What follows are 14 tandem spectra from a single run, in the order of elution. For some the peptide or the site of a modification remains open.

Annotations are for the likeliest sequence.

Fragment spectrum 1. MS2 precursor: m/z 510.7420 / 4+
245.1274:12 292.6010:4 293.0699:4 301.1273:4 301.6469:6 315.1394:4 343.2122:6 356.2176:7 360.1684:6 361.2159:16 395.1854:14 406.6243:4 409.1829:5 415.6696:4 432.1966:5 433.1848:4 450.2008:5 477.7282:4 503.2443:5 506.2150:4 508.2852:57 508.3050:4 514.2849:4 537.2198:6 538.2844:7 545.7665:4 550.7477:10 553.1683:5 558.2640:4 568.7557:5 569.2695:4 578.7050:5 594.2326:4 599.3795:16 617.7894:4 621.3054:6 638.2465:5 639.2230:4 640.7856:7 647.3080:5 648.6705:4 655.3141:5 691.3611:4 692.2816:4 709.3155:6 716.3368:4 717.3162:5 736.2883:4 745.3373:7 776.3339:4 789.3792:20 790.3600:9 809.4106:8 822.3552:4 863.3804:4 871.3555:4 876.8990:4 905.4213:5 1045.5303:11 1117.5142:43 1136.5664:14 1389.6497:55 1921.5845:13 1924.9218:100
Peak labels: 1924.9218 is y(16)+, 508.2852 is y(4)+, 1117.5142 is b(10)+, 789.3792 is b(7)+, 361.2159 is y(3)+, 1136.5664 is y(9)+, 395.1854 is b(7)++, 245.1274 is y(2)-NH3+, 550.7477 is b(10)-NH3++, 343.2122 is y(3)-H2O+, 905.4213 is y(7)-H2O+, 301.1273 is int(YH), 617.7894 is y(10)-NH3++
Sequence: DPRPGEHDGRDYHFVSR (very likely)

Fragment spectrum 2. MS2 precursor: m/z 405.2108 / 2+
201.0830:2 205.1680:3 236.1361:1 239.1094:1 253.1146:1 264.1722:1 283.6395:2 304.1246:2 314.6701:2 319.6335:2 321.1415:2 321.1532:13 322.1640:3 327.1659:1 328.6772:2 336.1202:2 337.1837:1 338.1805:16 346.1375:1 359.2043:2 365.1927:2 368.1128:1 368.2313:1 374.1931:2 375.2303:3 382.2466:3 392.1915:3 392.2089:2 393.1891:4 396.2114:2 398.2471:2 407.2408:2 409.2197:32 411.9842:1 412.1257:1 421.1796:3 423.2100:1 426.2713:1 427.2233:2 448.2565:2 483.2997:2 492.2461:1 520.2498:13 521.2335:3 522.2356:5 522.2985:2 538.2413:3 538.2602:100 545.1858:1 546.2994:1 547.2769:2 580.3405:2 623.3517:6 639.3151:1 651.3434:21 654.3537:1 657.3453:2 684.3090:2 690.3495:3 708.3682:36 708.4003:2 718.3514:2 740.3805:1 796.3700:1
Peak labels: 538.2602 is y(4)+, 708.3682 is y(6)+, 409.2197 is y(3)+, 651.3434 is y(5)+, 338.1805 is y(2)+, 321.1532 is y(2)-NH3+, 520.2498 is y(4)-H2O+, 392.1915 is y(3)-NH3+, 521.2335 is y(4)-NH3+, 690.3495 is y(6)-H2O+
Sequence: TGIEAYR (near certain)

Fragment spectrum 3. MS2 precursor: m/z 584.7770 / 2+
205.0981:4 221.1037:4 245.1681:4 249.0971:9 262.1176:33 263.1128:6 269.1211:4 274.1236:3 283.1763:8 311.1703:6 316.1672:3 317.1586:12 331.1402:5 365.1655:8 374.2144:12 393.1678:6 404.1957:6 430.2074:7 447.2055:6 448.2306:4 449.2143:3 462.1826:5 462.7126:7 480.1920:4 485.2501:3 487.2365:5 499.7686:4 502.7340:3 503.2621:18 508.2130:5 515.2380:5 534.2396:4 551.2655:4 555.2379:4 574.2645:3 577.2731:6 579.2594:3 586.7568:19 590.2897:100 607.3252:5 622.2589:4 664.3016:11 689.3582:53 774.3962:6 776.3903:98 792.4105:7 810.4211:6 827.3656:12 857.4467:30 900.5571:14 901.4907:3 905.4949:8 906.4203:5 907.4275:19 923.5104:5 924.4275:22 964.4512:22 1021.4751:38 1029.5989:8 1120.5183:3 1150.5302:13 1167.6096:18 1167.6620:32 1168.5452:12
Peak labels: 590.2897 is y(5)+, 776.3903 is y(7)+, 689.3582 is y(6)+, 1021.4751 is y(10)+, 262.1176 is b(3)+, 964.4512 is y(9)+, 907.4275 is y(8)+, 503.2621 is y(4)+, 1168.5452 is p+, 374.2144 is y(3)+, 462.1826 is b(5)-H2O+, 205.0981 is b(2)+, 480.1920 is b(5)+, 551.2655 is a(6)+, 579.2594 is b(6)+, 485.2501 is y(4)-H2O+
Sequence: FGGMSVSEAQR (near certain)

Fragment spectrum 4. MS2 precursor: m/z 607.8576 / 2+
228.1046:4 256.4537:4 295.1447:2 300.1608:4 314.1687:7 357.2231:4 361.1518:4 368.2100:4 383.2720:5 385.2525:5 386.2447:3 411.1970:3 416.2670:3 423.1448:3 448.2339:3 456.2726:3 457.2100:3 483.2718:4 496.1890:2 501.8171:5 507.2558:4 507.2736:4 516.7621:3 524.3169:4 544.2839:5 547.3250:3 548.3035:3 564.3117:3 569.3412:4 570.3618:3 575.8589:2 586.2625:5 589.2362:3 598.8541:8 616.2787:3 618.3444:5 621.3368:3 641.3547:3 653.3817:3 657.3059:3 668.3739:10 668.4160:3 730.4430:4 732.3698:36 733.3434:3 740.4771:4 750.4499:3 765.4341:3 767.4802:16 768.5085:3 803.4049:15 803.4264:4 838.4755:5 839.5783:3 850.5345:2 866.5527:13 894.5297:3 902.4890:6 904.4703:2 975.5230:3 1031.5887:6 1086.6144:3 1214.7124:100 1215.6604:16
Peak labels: 1214.7124 is p+, 767.4802 is b(7)+, 866.5527 is b(8)+, 598.8541 is p-H2O++, 383.2720 is b(3)+, 569.3412 is b(5)+, 448.2339 is y(4)+, 668.4160 is b(6)+, 750.4499 is b(7)-NH3+
Sequence: RILEGVVVSDK (very likely)

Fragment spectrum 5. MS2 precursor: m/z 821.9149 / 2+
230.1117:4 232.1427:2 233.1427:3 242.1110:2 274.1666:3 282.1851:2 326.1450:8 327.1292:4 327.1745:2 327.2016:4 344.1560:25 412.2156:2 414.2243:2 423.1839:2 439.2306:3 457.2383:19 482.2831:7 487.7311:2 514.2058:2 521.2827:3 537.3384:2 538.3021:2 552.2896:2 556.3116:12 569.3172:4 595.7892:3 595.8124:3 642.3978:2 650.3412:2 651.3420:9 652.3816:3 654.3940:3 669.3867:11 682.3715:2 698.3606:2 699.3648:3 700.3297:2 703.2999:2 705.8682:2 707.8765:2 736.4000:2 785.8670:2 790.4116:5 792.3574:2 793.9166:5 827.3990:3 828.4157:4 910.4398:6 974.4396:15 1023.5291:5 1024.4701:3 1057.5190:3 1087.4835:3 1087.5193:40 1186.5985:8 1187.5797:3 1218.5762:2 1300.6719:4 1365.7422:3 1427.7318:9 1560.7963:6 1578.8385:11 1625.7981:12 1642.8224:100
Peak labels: 1642.8224 is p+, 1087.5193 is y(9)+, 344.1560 is b(3)+, 457.2383 is b(4)+, 974.4396 is y(8)+, 556.3116 is b(5)+, 669.3867 is b(6)+, 1427.7318 is y(12)+, 326.1450 is b(3)-H2O+, 1186.5985 is y(10)+, 482.2831 is y(4)+, 910.4398 is y(8)-CH4SO+, 1023.5291 is y(9)-CH4SO+, 230.1117 is int(TQ), 569.3172 is y(5)+, 327.1292 is b(3)-NH3+, 439.2306 is b(4)-H2O+, 827.3990 is y(7)+, 487.7311 is y(8)++, 232.1427 is y(2)+, 538.3021 is b(5)-H2O+, 650.3412 is y(11)++, 552.2896 is y(5)-NH3+, 698.3606 is y(6)+, 705.8682 is y(12)-NH3++
Sequence: NTQLVLM(ox)EESHLGR (near certain)

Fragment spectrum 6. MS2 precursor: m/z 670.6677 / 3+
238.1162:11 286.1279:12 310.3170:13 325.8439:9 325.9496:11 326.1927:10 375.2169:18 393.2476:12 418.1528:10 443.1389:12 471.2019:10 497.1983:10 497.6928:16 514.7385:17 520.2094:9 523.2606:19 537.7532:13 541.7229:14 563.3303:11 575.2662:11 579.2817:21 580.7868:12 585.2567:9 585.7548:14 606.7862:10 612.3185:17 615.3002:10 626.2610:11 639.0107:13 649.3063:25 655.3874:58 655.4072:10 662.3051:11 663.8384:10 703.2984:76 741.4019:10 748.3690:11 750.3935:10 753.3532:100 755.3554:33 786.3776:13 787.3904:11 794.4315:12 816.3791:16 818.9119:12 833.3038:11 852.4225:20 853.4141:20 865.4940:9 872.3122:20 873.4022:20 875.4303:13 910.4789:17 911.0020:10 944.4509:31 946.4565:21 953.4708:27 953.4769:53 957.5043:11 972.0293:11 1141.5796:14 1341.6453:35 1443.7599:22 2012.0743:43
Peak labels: 753.3532 is y(7)+, 703.2984 is b(6)+, 944.4509 is b(9)+, 953.4708 is y(9)+, 649.3063 is y(6)-NH3+, 579.2817 is y(5)+, 873.4022 is b(8)+, 852.4225 is y(8)+, 816.3791 is b(7)+, 875.4303 is y(17)-NH3++, 286.1279 is b(5)-NH3++, 663.8384 is b(13)-H2O++
Sequence: RSTNEDLGAITVSSGFAER (very likely)

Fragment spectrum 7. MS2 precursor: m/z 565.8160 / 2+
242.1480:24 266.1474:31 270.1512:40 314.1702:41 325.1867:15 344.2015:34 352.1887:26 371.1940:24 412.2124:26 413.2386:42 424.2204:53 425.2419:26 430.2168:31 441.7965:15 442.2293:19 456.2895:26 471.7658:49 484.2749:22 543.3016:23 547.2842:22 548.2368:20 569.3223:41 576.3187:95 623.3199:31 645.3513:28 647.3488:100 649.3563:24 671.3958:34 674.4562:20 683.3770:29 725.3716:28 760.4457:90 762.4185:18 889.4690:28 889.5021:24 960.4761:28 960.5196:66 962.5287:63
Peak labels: 647.3488 is y(7)+, 576.3187 is y(6)+, 760.4457 is y(8)+, 960.5196 is y(10)+, 471.7658 is y(10)-H2O++, 413.2386 is int(VAEL), 314.1702 is int(AEL), 889.4690 is y(9)+, 242.1480 is b(3)+, 371.1940 is b(4)+, 484.2749 is b(5)+
Sequence: AVAELAGVMAAK (likely); AVAEIAGVMAAK (long shot)
Leucine and isoleucine cannot be told apart here.

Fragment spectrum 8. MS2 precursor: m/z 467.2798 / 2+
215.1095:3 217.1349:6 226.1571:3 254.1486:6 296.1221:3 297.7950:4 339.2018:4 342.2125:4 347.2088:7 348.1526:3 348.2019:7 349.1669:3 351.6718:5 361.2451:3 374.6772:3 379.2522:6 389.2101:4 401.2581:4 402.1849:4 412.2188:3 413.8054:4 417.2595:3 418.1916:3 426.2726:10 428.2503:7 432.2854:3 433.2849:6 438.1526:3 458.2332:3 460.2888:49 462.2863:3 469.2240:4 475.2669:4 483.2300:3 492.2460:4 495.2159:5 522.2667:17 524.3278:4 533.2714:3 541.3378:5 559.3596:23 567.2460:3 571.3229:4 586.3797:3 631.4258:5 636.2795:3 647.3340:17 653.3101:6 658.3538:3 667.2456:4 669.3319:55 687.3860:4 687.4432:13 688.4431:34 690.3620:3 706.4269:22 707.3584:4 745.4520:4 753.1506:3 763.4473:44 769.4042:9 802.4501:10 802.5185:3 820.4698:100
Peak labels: 820.4698 is y(8)+, 460.2888 is y(4)+, 763.4473 is y(7)+, 559.3596 is y(5)+, 706.4269 is y(6)+, 342.2125 is y(3)-NH3+
Sequence: LGGFVTAIR (near certain)

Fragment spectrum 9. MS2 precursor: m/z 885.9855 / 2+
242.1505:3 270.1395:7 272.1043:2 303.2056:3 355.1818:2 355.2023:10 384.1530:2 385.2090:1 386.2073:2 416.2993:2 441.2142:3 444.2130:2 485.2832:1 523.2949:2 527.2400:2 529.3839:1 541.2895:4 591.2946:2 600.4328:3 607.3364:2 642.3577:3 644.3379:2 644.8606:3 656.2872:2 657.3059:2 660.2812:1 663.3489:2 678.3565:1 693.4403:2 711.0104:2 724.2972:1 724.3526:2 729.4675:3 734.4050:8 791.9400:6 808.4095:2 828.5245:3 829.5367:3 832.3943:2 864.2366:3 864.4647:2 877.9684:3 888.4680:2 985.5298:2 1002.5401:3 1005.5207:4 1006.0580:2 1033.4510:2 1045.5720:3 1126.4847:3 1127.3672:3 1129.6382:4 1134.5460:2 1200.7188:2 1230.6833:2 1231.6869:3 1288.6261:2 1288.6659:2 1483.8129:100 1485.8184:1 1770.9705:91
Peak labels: 1483.8129 is y(14)+, 1770.9705 is p+, 270.1395 is b(3)-H2O+, 791.9400 is y(15)++, 1129.6382 is y(10)+, 541.2895 is b(6)+, 828.5245 is y(7)+, 642.3577 is b(7)+, 729.4675 is y(6)+, 523.2949 is b(6)-H2O+, 644.3379 is y(12)++, 607.3364 is y(11)-NH3++, 416.2993 is y(3)+, 1230.6833 is y(11)+, 529.3839 is y(4)+, 385.2090 is b(4)+
Sequence: STVPVGTGDEVEAIIRK (near certain)

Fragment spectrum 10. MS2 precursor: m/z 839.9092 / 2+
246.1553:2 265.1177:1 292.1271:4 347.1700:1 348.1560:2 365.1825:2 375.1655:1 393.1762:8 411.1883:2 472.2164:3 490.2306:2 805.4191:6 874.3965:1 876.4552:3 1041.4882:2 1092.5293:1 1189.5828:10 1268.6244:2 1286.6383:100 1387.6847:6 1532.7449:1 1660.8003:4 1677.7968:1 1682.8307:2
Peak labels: 1286.6383 is y(12)+, 1189.5828 is y(11)+, 393.1762 is b(4)+, 1387.6847 is y(13)+, 805.4191 is y(7)+, 292.1271 is b(3)+, 876.4552 is y(8)+, 472.2164 is b(5)-H2O+, 1268.6244 is y(12)-H2O+, 246.1553 is y(2)+, 411.1883 is int(PPTD), 490.2306 is b(5)+, 365.1825 is a(4)+, 1092.5293 is y(10)+, 375.1655 is b(4)-H2O+, 874.3965 is b(9)+, 1532.7449 is y(14)-H2O+, 265.1177 is int(YT)
Sequence: GAYTPPTDAPLSFDAR (very likely)

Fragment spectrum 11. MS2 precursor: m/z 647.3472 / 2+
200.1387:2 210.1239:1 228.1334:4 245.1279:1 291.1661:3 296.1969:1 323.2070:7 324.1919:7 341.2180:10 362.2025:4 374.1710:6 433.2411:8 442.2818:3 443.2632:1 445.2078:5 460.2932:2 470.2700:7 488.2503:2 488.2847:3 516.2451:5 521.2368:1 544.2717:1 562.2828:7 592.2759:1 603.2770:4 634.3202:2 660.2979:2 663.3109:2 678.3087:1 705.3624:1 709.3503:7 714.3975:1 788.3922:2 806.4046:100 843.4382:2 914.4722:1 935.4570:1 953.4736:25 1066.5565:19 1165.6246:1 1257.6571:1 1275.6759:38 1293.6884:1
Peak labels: 806.4046 is y(8)+, 953.4736 is y(9)+, 1066.5565 is y(10)+, 341.2180 is b(3)+, 433.2411 is y(5)+, 709.3503 is y(7)+, 562.2828 is y(6)+, 324.1919 is b(3)-NH3+, 323.2070 is b(3)-H2O+, 374.1710 is int(PFE), 445.2078 is int(PFEA), 516.2451 is int(PFEAA), 228.1334 is b(2)+, 603.2770 is int(PFEAAS), 362.2025 is y(4)+, 291.1661 is y(3)+, 488.2847 is b(4)+, 788.3922 is y(8)-H2O+, 200.1387 is a(2)+, 460.2932 is a(4)+, 843.4382 is b(7)-H2O+, 914.4722 is b(8)-H2O+, 544.2717 is y(6)-H2O+, 521.2368 is int(FPFE), 1165.6246 is y(11)+, 245.1279 is int(FP), 210.1239 is b(2)-H2O+, 935.4570 is y(9)-H2O+, 1293.6884 is p+, 714.3975 is b(6)-H2O+
Sequence: QVLFPFEAASGK (near certain)

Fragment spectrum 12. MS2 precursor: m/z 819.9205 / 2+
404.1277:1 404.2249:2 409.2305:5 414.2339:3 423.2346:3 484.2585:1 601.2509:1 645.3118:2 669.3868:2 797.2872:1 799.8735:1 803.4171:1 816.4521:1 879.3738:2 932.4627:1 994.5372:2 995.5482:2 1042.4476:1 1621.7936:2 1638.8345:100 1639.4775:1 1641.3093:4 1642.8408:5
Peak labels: 1638.8345 is p+, 414.2339 is b(4)+, 423.2346 is y(3)+, 645.3118 is b(6)+, 995.5482 is y(8)+ iso1, 994.5372 is y(8)+
Sequence: KLGDC(cam)APVFLDFTR (toss-up)

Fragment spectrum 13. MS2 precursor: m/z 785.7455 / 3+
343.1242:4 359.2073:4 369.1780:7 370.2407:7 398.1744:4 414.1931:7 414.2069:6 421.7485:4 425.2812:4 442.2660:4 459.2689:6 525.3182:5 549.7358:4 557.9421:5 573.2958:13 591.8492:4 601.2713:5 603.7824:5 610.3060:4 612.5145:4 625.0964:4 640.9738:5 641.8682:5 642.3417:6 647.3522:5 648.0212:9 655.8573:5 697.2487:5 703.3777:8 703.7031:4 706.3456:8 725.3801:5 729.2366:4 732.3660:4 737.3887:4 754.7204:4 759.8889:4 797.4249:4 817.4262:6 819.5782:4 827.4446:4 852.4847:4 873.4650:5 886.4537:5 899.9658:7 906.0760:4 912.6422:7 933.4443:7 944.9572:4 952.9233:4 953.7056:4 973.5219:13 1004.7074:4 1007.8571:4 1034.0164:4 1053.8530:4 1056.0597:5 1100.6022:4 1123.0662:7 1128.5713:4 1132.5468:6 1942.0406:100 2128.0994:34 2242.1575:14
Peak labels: 1942.0406 is y(17)+, 2128.0994 is y(19)+, 2242.1575 is y(20)+, 573.2958 is y(5)+, 703.3777 is b(13)-H2O++, 414.1931 is b(4)+, 817.4262 is y(7)+, 1132.5468 is y(10)+, 725.3801 is b(7)+, 359.2073 is y(3)+, 1034.0164 is b(19)-NH3++
Sequence: INGEPTLLQKETVDLMDVSPR (very likely)

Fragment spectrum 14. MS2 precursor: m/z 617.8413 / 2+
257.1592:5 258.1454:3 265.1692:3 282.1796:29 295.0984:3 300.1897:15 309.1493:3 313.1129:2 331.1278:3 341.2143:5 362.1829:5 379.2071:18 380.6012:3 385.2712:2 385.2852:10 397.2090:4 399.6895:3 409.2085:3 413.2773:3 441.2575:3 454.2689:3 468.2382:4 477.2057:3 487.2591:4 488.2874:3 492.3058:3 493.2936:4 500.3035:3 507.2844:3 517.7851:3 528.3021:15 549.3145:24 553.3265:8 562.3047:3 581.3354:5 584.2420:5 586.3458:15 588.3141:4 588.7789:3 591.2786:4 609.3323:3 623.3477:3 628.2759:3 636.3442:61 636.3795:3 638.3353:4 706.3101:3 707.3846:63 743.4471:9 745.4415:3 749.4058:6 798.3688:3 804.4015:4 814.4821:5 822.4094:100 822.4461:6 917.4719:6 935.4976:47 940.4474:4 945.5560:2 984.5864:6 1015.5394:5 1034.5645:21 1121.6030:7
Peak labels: 822.4094 is y(8)+, 707.3846 is y(7)+, 636.3442 is y(6)+, 935.4976 is y(9)+, 282.1796 is b(3)-H2O+, 549.3145 is y(5)+, 1034.5645 is y(10)+, 379.2071 is y(3)+, 528.3021 is b(5)+, 300.1897 is b(3)+, 1121.6030 is y(11)+, 917.4719 is y(9)-H2O+, 581.3354 is b(6)-H2O+, 362.1829 is y(3)-NH3+, 804.4015 is y(8)-H2O+, 331.1278 is int(DASG), 609.3323 is p-NH3++, 258.1454 is int(SGL), 517.7851 is y(10)++, 413.2773 is b(4)+
Sequence: LSVLDASGLFGR (near certain)
Likely also present: RGSPADVDAAVAGVLEAVR, charge 3, m/z 618.33; its peaks: 798.3688 is b(8)+, 814.4821 is y(8)+, 940.4474 is b(10)+, 984.5864 is y(10)+

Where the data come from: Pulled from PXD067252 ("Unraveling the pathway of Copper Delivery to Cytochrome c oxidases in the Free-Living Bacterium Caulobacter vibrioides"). The sample under study is from Caulobacter vibrioides NA1000. Experimental condition: strain: NA1000; material: whole cells. The protease used was trypsin. The mass spectrometer was timsTOF Pro.